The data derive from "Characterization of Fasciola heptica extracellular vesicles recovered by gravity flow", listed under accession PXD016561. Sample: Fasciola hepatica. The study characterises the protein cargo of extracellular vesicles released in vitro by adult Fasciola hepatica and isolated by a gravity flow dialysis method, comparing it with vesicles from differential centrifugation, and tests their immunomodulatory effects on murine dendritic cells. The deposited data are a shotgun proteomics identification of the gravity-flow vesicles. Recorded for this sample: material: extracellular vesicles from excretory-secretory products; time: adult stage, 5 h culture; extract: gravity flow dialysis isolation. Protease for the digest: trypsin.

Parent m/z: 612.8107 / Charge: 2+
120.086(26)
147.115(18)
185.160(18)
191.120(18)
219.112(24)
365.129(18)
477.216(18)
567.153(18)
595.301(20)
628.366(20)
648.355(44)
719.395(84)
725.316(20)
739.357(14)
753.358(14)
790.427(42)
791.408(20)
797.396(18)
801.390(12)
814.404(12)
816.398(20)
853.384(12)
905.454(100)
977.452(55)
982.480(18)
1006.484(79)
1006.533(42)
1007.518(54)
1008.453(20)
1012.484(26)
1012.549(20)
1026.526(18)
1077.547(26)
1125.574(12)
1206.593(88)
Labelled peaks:
y8	905.454
y6	719.395
y9	1006.484
y5	648.355
y7	790.427
y10	1077.547
b2	219.112
a2	191.120
Ranking:
- FATDAAC(cam)TVLR	strong, 90%
Elemental formula: C52H85N15O17S
Monoisotopic mass: 1223.5969 Da
Explained intensity: 39%
Cleavages seen: 6 of 10
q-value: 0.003
Neutral mass: 1223.607 Da
Order taken from the database: C7-R11